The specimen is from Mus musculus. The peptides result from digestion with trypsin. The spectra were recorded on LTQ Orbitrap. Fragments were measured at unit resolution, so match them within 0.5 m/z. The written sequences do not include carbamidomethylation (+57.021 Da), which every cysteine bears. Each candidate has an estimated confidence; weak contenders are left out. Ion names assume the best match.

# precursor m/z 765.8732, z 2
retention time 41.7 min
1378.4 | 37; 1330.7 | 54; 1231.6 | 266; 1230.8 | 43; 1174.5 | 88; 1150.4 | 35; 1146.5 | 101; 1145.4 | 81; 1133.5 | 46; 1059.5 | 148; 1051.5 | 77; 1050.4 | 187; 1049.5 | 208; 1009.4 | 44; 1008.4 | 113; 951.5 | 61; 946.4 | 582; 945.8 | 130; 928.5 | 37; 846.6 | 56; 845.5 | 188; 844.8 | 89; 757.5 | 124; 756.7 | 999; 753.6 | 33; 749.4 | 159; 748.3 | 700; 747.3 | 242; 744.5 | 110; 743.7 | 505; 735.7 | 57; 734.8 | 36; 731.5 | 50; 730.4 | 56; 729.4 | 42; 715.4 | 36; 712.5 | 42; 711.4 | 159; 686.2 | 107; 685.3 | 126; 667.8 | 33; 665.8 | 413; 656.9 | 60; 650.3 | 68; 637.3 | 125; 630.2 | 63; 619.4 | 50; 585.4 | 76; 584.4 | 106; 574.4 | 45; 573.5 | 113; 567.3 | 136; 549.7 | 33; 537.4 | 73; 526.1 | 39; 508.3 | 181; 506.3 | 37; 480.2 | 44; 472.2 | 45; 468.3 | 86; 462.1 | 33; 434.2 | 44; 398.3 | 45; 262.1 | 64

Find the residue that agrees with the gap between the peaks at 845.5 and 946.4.
With a residue mass of 101.0, threonine (T) matches the gap of 100.9.

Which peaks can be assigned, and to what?
398.3 (y4), 472.2 (b5), 567.3 (b6-H2O or y6-NH3), 584.4 (y6), 665.8 (y13++), 685.3 (y7), 756.7 (prec-H2O++), 845.5 (y8), 846.6 (y8 13C), 928.5 (y9-H2O), 946.4 (y9), 1059.5 (y10), 1133.5 (b11), 1174.5 (y11), 1231.6 (y12), 1330.7 (y13), 1378.4 (b14)

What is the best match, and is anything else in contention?
- VTVGDITCTGEGTSK[Label:13C(6)] 0.99